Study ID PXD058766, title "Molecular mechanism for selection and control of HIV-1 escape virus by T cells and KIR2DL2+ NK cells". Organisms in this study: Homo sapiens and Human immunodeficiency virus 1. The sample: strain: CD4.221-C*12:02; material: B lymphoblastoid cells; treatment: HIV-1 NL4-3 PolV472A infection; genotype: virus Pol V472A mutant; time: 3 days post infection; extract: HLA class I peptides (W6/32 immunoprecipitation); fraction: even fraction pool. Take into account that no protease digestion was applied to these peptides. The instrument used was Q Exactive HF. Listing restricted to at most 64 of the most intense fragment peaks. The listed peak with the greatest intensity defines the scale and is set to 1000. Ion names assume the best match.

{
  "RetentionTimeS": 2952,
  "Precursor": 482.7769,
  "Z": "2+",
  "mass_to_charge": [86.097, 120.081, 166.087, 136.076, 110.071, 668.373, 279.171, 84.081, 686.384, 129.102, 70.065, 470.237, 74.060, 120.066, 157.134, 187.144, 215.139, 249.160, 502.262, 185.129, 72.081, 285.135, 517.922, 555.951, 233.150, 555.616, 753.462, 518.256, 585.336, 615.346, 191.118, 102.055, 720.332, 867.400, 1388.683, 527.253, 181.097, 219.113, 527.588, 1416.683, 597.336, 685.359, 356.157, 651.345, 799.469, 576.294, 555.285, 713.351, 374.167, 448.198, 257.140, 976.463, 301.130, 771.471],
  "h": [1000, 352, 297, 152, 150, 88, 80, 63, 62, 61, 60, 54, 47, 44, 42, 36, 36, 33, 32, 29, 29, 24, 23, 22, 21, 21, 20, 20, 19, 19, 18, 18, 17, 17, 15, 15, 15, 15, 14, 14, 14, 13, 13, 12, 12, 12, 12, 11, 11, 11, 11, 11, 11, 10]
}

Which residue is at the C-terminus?
Phenylalanine, symbol F.

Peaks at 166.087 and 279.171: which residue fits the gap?
That is a gap of 113.084, so it matches leucine or isoleucine (L/I) (residue mass 113.084).

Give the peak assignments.
  74.060 T immonium
  84.081 K-NH3 immonium
  86.097 L/I immonium
  120.081 F immonium
  157.134 a2
  166.087 y1
  185.129 b2
  187.144 internal TL-CO
  215.139 internal TL
  279.171 y2
  374.167 internal NSAT
  585.336 b6
  668.373 b7-H2O
  686.384 b7
  771.471 a8
  799.469 b8

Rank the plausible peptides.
{"LAKNSATLF": "99%"}

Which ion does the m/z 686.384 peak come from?
The ion b7 accounts for m/z 686.384: the first 7 residues (LAKNSAT), charge 1+.